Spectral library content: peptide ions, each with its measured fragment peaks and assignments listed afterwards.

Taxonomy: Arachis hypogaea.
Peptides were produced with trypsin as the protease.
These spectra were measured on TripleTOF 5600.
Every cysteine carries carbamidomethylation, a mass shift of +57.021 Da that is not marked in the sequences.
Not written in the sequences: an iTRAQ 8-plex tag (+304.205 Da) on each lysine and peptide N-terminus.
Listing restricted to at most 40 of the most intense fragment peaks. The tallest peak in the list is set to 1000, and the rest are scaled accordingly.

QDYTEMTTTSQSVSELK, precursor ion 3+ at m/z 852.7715
(104.054 190)[imm. M] (136.076 338)[imm. Y]
(141.096 253) (143.102 303)
(145.103 327) (147.109 227)
(157.099 185) (163.107 193)
(175.119 194) (185.092 312)
(201.180 1000) (203.184 229)
(216.098 180)[int. SQ] (219.193 507)
(233.132 237) (285.116 177)
(305.210 221)[intact tag] (433.263 307)[b1]
(433.290 210) (451.315 776)[y1]
(451.337 229) (548.295 970)[b2]
(564.402 675)[y2] (693.459 197)[y3]
(711.341 244) (711.371 228)[b3]
(780.477 506)[y4] (781.502 209)
(794.412 185)[b4-H2O] (812.399 369)[b4]
(879.559 227)[y5] (923.448 235)[b5-H2O]
(941.430 807) (941.456 990)[b5]
(941.478 288) (966.573 177)[y6]
(1072.505 539)[b6] (1173.539 177)[b7]
(1357.632 310)[b9-H2O] (1703.883 336)
Assignment confidence: 0.99